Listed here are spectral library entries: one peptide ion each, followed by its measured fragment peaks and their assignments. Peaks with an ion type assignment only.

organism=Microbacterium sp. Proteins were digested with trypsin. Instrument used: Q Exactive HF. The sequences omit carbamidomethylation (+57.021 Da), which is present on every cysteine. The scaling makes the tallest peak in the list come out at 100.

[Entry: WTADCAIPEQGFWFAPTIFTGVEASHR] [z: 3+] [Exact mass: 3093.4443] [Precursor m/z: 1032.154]
m/z | norm. int. | Annotation
1719.856 | 14 | y(15) isotope
1718.868 | 8 | y(15)
1533.793 | 20 | y(14) isotope
1532.786 | 15 | y(14)
1386.721 | 30 | y(13) isotope
1385.717 | 28 | y(13)
1376.590 | 8 | b(12)
1314.683 | 100 | y(12)
1297.663 | 9 | y(12)-NH3
1217.628 | 8 | y(11)
1116.570 | 8 | y(10)
1003.497 | 43 | y(9)
856.428 | 26 | y(8)
818.355 | 20 | b(7)
800.339 | 13 | b(7)-H2O
790.355 | 8 | a(7)
755.383 | 24 | y(7)
745.334 | 17 | internal PEQGFW
705.267 | 10 | b(6)
687.263 | 4 | b(6)-H2O
599.286 | 12 | y(5)
559.254 | 11 | internal PEQGF
474.200 | 10 | b(4)
470.245 | 14 | y(4)
459.263 | 3 | internal PTIF
418.139 | 11 | internal ADCA
412.183 | 9 | internal PEQG
399.208 | 7 | y(3)
355.161 | 23 | internal PEQ
347.102 | 13 | internal ADC
345.159 | 10 | internal CAI
341.162 | 4 | b(3)-H2O
334.155 | 7 | internal FW
288.132 | 8 | b(2)
270.122 | 6 | b(2)-H2O
260.139 | 6 | a(2)
232.075 | 8 | internal CA
227.103 | 15 | internal PE
$$$$
Match confidence: 99%

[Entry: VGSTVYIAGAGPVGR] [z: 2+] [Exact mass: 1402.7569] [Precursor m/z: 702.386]
m/z | norm. int. | Annotation
1059.594 | 17 | y(11)
960.526 | 100 | y(10)
797.463 | 48 | y(9)
684.379 | 76 | y(8)
613.343 | 47 | y(7)
589.301 | 2 | b(6)-H2O
556.321 | 7 | y(6)
485.283 | 19 | y(5)
468.258 | 2 | y(5)-NH3
444.245 | 4 | b(5)
428.262 | 6 | y(4)
426.235 | 11 | b(5)-H2O
416.249 | 5 | a(5)
364.186 | 3 | internal TVY
345.177 | 12 | b(4)
327.167 | 28 | b(4)-H2O
317.183 | 4 | a(4)
277.155 | 2 | internal YI
263.139 | 3 | internal VY
249.161 | 2 | internal YI-CO
246.110 | 2 | internal GST
244.129 | 6 | b(3)
235.144 | 2 | internal VY-CO
232.140 | 8 | y(2)
228.098 | 6 | internal GST-H2O
226.121 | 4 | b(3)-H2O
201.122 | 2 | internal TV
183.113 | 1 | internal TV-H2O
175.119 | 6 | y(1)
173.129 | 2 | internal TV-CO
157.097 | 9 | b(2)
136.076 | 6 | imm(Y)
129.102 | 2 | a(2)
$$$$
Match confidence: 99%

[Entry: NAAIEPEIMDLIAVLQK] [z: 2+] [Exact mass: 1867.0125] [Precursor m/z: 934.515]
m/z | norm. int. | Annotation
1498.814 | 5 | y(13)
1369.785 | 16 | y(12)
1143.686 | 2 | y(10)
1030.588 | 3 | y(9)
899.549 | 2 | y(8)
784.537 | 2 | y(7)
699.340 | 3 | internal PEIMDL
671.448 | 3 | y(6)
586.251 | 6 | internal PEIMD
558.366 | 10 | y(5)
499.251 | 8 | b(5)
487.325 | 7 | y(4)
482.229 | 2 | b(5)-NH3
388.254 | 8 | y(3)
370.208 | 19 | b(4)
340.187 | 7 | internal IEP
314.171 | 3 | internal AIE
275.171 | 3 | y(2)
257.124 | 100 | b(3)
243.134 | 6 | internal IE
242.150 | 2 | internal LQ
240.098 | 9 | b(3)-NH3
239.114 | 2 | b(3)-H2O
229.130 | 24 | a(3)
227.103 | 12 | internal EP
215.139 | 3 | internal IE-CO
199.108 | 3 | internal EP-CO
186.087 | 74 | b(2)
185.129 | 12 | internal AI
169.061 | 6 | b(2)-NH3
158.092 | 16 | a(2)
157.134 | 12 | internal AI-CO
147.113 | 2 | y(1)
129.102 | 2 | y(1)-H2O
$$$$
Match confidence: 99%

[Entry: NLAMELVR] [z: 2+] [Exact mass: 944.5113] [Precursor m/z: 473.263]
m/z | norm. int. | Annotation
718.392 | 76 | y(6)
647.355 | 33 | y(5)
516.314 | 12 | y(4)
498.303 | 1 | y(4)-H2O
445.211 | 3 | internal LAME
387.272 | 12 | y(3)
374.175 | 1 | internal MEL
332.127 | 5 | internal AME
299.171 | 12 | b(3)
282.145 | 2 | b(3)-NH3
274.188 | 2 | y(2)
261.092 | 2 | internal ME
257.160 | 5 | y(2)-NH3
243.134 | 1 | internal EL
228.134 | 28 | b(2)
213.159 | 1 | internal LV
211.108 | 5 | b(2)-NH3
203.084 | 3 | internal AM
200.139 | 100 | a(2)
185.129 | 3 | internal LA
175.119 | 22 | y(1)
175.090 | 3 | internal AM-CO
158.094 | 2 | y(1)-NH3
157.134 | 3 | internal LA-CO
104.053 | 6 | imm(M)
87.056 | 4 | a(1)
86.097 | 59 | imm(L/I)
84.045 | 1 | imm(E-H2O)
72.081 | 7 | imm(V)
$$$$
Match confidence: 99%

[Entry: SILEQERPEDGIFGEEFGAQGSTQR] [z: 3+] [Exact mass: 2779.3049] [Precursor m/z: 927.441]
m/z | norm. int. | Annotation
1700.786 | 4 | b(15)
1514.741 | 11 | b(13)
1413.627 | 15 | y(13)
1367.679 | 37 | b(12)
1339.678 | 13 | a(12)
1266.564 | 30 | y(12)
1254.586 | 17 | b(11)
1209.554 | 5 | y(11)
1197.579 | 14 | b(10)
1082.544 | 4 | b(9)
1080.506 | 28 | y(10)
951.466 | 58 | y(9)
856.450 | 14 | b(7)
804.395 | 100 | y(8)
747.371 | 23 | y(7)
676.336 | 28 | y(6)
659.307 | 4 | y(6)-NH3
548.278 | 50 | y(5)
491.256 | 12 | y(4)
463.181 | 16 | internal FGEE
404.226 | 9 | y(3)
399.149 | 3 | internal PEDG
334.139 | 18 | internal FGE
316.115 | 10 | internal GEE
314.207 | 5 | b(3)
303.175 | 9 | y(2)
259.091 | 4 | internal EE
243.133 | 5 | internal LE
215.138 | 3 | internal LE-CO
205.096 | 17 | internal FG
201.123 | 35 | b(2)
$$$$
Match confidence: 99%